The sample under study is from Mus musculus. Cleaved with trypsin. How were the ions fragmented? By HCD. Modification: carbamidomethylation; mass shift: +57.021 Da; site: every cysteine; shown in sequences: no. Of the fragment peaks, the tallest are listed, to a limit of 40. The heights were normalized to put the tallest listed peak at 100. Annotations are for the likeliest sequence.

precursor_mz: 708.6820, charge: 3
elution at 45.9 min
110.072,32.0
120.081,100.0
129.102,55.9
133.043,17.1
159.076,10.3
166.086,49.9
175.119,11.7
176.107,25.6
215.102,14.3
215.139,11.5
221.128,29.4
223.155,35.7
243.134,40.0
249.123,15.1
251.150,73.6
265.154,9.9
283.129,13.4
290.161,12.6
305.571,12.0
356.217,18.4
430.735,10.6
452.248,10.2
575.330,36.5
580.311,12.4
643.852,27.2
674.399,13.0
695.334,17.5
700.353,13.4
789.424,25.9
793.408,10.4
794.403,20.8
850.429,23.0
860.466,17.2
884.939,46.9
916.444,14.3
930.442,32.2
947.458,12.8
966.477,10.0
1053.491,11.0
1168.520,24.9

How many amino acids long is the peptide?
20 amino acid residues.

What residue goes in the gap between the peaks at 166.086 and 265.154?
It works out to 99.068, which fits valine (V) (residue mass 99.068).

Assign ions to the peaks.
y1 +F	166.086
y2 +V	265.154
b2 +HL	251.150
b6	575.330
b7 +V	674.399
b8 +D	789.424
b9 +A	860.466
b9^2+	430.735
b13^2+	643.852
b16^2+ +PSD	793.408
b17^2+ +N	850.429
b18^2+ +C	930.442
b3-H2O	290.161
a2	223.155
internal VD	215.102
immonium H	110.072
immonium F	120.081
immonium C(cam)	133.043

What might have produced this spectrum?
HLGPGLVDAAQARPSDNCVF (prob. 0.99)